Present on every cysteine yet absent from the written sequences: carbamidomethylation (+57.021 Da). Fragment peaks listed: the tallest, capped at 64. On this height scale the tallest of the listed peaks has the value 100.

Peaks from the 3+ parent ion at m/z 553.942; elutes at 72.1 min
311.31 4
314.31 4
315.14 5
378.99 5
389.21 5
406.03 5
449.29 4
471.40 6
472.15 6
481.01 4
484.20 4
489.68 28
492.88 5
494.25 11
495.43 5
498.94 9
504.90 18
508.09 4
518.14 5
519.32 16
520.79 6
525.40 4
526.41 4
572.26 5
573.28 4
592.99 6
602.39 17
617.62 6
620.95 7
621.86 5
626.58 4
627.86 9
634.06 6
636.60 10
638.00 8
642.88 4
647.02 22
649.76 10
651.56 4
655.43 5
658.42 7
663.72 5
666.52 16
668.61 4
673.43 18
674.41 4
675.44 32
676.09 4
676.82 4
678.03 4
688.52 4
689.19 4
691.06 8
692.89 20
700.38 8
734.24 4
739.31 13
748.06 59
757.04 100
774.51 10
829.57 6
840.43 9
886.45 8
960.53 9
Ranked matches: {"NFRALATGEKGFGYE": 0.99}
Elemental formula: C75H110N20O23
Calculated monoisotopic mass: 1658.8053 Da
Share of listed intensity explained: 53%
Backbone bonds with an ion: 9 of 14
Source protein: Peptidyl-prolyl cis-trans isomerase B (cyp4, O94273)
Precursor neutral mass: 1658.804 Da
Residues whose order the peaks leave open: N1-L5, G11-F12
Fragment ions:
311.31 4 y2
314.31 4 unassigned
315.14 5 unassigned
378.99 5 unassigned
389.21 5 unassigned
406.03 5 unassigned
449.29 4 unassigned
471.40 6 unassigned
472.15 6 unassigned
481.01 4 unassigned
484.20 4 unassigned
489.68 28 unassigned
492.88 5 unassigned
494.25 11 y9++
495.43 5 unassigned
498.94 9 unassigned
504.90 18 unassigned
508.09 4 unassigned
518.14 5 unassigned
519.32 16 unassigned
520.79 6 unassigned
525.40 4 unassigned
526.41 4 unassigned
572.26 5 y5
573.28 4 unassigned
592.99 6 unassigned
602.39 17 b5
617.62 6 unassigned
620.95 7 unassigned
621.86 5 unassigned
626.58 4 unassigned
627.86 9 unassigned
634.06 6 unassigned
636.60 10 unassigned
638.00 8 b12-H2O++
642.88 4 unassigned
647.02 22 b12++
649.76 10 unassigned
651.56 4 unassigned
655.43 5 b6-H2O
658.42 7 unassigned
663.72 5 unassigned
666.52 16 b13-H2O++
668.61 4 unassigned
673.43 18 b6
674.41 4 b6 iso1
675.44 32 b13++
676.09 4 unassigned
676.82 4 unassigned
678.03 4 unassigned
688.52 4 unassigned
689.19 4 unassigned
691.06 8 y13-H2O++
692.89 20 unassigned
700.38 8 y6
734.24 4 unassigned
739.31 13 unassigned
748.06 59 b14-H2O++
757.04 100 b14++
774.51 10 b7
829.57 6 y7
840.43 9 unassigned
886.45 8 y8
960.53 9 b9

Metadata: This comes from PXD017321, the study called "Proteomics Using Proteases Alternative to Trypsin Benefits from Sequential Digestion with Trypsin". In terms of species, the sample is from Schizosaccharomyces pombe OY26. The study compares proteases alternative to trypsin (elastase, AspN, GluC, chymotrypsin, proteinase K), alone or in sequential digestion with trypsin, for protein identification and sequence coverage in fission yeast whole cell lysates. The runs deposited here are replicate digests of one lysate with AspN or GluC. The sample: strain: oy26; material: whole cell lysate; extract: in-gel digest with GluC. The protease used was Glu-C. Acquisition details: instrument LTQ Orbitrap Elite, fragmentation CID. Fragment masses are of low resolution, good to about 0.5 m/z.